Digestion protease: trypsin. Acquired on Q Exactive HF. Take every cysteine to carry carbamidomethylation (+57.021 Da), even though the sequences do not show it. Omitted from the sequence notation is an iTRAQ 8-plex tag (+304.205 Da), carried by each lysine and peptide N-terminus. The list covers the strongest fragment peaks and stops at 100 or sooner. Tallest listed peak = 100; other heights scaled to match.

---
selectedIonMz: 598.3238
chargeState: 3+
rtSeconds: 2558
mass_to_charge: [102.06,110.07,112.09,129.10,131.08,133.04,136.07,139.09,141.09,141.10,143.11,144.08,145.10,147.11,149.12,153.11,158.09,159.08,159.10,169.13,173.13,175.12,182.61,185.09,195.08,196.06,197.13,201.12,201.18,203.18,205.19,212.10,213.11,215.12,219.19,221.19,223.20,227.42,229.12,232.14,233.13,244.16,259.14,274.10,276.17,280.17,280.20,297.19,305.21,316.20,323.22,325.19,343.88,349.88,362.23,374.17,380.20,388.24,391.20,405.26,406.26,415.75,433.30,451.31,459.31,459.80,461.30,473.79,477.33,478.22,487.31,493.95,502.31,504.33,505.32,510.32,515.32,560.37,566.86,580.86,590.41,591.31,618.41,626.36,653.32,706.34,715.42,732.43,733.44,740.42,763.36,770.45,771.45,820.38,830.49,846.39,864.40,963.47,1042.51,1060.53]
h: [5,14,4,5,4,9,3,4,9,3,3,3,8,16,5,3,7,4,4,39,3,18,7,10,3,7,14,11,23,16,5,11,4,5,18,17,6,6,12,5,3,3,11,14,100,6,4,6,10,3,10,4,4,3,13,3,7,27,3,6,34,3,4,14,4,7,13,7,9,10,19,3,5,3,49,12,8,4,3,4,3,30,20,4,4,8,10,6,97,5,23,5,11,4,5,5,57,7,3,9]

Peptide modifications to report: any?
Modifications to report: none.

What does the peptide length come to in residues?
14 residues in total.

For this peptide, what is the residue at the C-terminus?
R, that is, arginine.

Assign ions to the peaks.
112.09 → Imm-R-NH3
131.08 → int. TG-CO
158.09 → y(1)-NH3
159.08 → int. TG
169.13 → int. PV-CO
173.13 → int. VT-CO
175.12 → y(1)
197.13 → int. PV
201.12 → int. VT
229.12 → int. LD
259.14 → y(2)-NH3
274.10 → int. TGD
276.17 → y(2)
305.21 → cleaved tag
374.17 → y(3)-NH3
391.20 → y(3)
406.26 → b(1)
477.33 → a(2)
478.22 → y(4)
487.31 → b(2)-H2O
505.32 → b(2)
590.41 → a(3)
591.31 → y(5)
618.41 → b(3)
706.34 → y(6)
715.42 → b(4)-H2O
733.44 → b(4)
763.36 → y(7)
830.49 → b(5)
846.39 → y(8)-H2O
864.40 → y(8)
963.47 → y(9)
1042.51 → y(10)-H2O
1060.53 → y(10)

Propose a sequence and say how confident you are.
TVLDPVTGDLSDTR - 99%

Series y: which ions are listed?
y1, y2, y3, y4, y5, y6, y7, y8, y9 and y10.

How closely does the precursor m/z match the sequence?
Calculated m/z 598.3246 implies an error of -1.4 ppm.